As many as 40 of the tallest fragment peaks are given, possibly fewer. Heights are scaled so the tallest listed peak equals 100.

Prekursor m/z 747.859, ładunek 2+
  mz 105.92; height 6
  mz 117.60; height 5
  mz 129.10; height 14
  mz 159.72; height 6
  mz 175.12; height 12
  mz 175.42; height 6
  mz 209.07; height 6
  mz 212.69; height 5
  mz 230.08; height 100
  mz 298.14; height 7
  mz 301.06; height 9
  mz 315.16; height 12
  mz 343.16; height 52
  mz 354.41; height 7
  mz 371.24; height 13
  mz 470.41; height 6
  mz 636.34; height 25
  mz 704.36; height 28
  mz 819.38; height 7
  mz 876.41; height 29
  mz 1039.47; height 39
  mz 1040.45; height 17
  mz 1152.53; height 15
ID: DNLLYGDGTATQAR
ID confidence: near certain
Competing matches: none found
Modifications: none | Chemical formula: C62H99N19O24 | Calculated monoisotopic mass: 1493.7110 Da | Explained intensity: 65% | Backbone bonds with an ion: 7 of 13 | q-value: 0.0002 | From protein: Multidrug resistance ABC transporter ATP-binding and permease (NITMOv2_2407, A0A0K2GDZ0) | Protein's organism: Nitrospira moscoviensis | Neutral mass: 1493.703 Da
Ion assignments: 230.08 [b2]; 343.16 [b3]; 1039.47 [y10]; 876.41 [y9]; 704.36 [y7]; 175.12 [y1]; 315.16 [a3]; 819.38 [y8]

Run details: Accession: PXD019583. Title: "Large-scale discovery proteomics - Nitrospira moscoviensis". Source organism: Nitrospira moscoviensis. Protease: trypsin. Spectrometer: Q Exactive.